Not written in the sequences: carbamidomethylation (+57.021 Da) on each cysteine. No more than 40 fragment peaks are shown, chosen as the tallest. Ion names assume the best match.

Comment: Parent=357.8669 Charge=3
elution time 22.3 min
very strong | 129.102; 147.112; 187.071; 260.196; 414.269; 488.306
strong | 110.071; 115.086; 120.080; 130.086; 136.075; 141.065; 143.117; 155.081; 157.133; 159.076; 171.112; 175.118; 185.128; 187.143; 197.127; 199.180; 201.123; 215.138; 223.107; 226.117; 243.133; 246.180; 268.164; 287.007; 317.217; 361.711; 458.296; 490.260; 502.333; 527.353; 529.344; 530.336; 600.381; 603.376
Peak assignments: 120.08 is imm F, 129.10 is y1-H2O, 130.09 is y1-NH3, 147.11 is y1, 260.20 is y2, 268.16 is int. PGL, 317.22 is y3, 414.27 is y4
Peptide: [Acetyl]-VFTGNPPGLK [highly likely]
Mods: acetylation on the N-terminus
Calculated mass: 1070.5760 Da
Intensity explained: 32%
Bonds covered: 4 of 9
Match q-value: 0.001
Measured neutral mass: 1070.579 Da
Residues the ladder does not order: V1-P6

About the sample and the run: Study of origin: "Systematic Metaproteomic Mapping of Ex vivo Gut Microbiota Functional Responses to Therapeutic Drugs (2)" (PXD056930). The sample: organism: human gut metagenome; material: feces (ex vivo cultured gut microbiota). The proteins were cleaved with trypsin. Recorded with HCD fragmentation (instrument: Orbitrap Exploris 480).